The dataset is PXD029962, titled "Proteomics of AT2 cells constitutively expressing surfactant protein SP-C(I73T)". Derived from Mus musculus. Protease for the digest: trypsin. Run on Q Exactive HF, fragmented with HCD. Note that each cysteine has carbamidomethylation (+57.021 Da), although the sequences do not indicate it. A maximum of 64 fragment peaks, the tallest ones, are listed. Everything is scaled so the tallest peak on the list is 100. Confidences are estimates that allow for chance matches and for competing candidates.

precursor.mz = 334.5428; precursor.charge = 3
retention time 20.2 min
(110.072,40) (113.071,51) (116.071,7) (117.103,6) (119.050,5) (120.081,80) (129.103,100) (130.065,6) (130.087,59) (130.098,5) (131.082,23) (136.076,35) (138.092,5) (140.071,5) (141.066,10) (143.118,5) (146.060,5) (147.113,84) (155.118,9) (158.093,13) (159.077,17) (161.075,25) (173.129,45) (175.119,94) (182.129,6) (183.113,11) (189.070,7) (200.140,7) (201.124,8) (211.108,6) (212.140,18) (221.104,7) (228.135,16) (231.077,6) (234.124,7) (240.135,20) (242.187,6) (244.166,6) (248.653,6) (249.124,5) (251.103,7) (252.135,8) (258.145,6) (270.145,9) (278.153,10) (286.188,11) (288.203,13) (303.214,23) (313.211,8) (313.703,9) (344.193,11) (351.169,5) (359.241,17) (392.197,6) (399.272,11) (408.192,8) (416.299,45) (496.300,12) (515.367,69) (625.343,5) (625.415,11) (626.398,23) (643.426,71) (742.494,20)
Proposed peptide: TGTVQVLKR, 0.99
Theoretical neutral mass: 1000.6029 Da
Mass error: +3.6 ppm
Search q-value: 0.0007
Taxon: Mus musculus
Order not fixed by the main ion series: T1-G2
Fragment matches:
  131.082 a2
  141.066 b2-H2O
  158.093 y1-NH3
  159.077 b2
  175.119 y1
  200.140 y3-NH3++
  240.135 int. GTV-H2O
  258.145 int. GTV
  286.188 y2-NH3
  303.214 y2
  313.703 y5-NH3++
  399.272 y3-NH3
  416.299 y3
  515.367 y4
  626.398 y5-NH3
  643.426 y5
  742.494 y6